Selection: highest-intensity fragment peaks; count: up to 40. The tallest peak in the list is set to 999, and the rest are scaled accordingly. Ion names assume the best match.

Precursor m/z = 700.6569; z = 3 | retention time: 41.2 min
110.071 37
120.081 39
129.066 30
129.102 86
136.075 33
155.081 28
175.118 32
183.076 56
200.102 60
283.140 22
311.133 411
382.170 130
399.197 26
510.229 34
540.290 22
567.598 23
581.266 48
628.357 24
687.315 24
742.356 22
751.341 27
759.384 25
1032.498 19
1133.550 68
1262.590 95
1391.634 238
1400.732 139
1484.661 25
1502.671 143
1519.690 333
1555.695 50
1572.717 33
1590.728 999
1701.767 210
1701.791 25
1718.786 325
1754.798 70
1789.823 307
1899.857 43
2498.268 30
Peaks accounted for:
* 175.118 = y1 +R
* 759.384 = y6
* 1032.498 = y8 +C[Carbamidomethyl]I
* 1133.550 = y9 +T
* 1262.590 = y10 +E
* 1391.634 = y11 +E
* 1519.690 = y12 +Q
* 1590.728 = y13 +A
* 1718.786 = y14 +Q
* 1789.823 = y15 +A
* 183.076 = b2 +[Gln->pyro-Glu]-QA
* 311.133 = b3 +Q
* 382.170 = b4 +A
* 510.229 = b5 +Q
* 581.266 = b6 +A
* 540.290 = y4-17
* 742.356 = y6-17
* 687.315 = y11-18^2
* 1502.671 = y12-17
* 751.341 = y12-18^2
* 1572.717 = y13-18
* 1701.767 = y14-17
* 1899.857 = y16-18
* 155.081 = a2
* 283.140 = a3
* 200.102 = AQ internal
* 399.197 = AQAQ internal
Possible sequences:
* [Gln->pyro-Glu]-QAQAQAQEETC[Carbamidomethyl]IMAPRER (firm)
Modifications: cyclisation to pyroglutamate on the N-terminus and carbamidomethylation on C11
Elemental formula: C84H138N28O31S2
Monoisotopic mass: 2098.9524 Da
Bond coverage: 11 of 17
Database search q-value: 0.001
Source protein: Trefoil factor 1 (Tff1, Q08423)
Taxon: Mus musculus
Neutral mass: 2098.949 Da
Residues the ladder does not order: Q1-A2, C11-I12, M13-E17

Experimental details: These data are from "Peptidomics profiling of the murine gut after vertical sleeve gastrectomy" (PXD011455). Derived from Mus musculus. The study asks whether raised plasma GLP-1 and PYY after bariatric surgery come from changes in gut hormone production. Peptides were profiled in stomach, intestinal regions and pancreas of mice after vertical sleeve gastrectomy or sham surgery. No enzymatic digestion preceded the measurement of these peptides. Spectra were acquired on Q Exactive.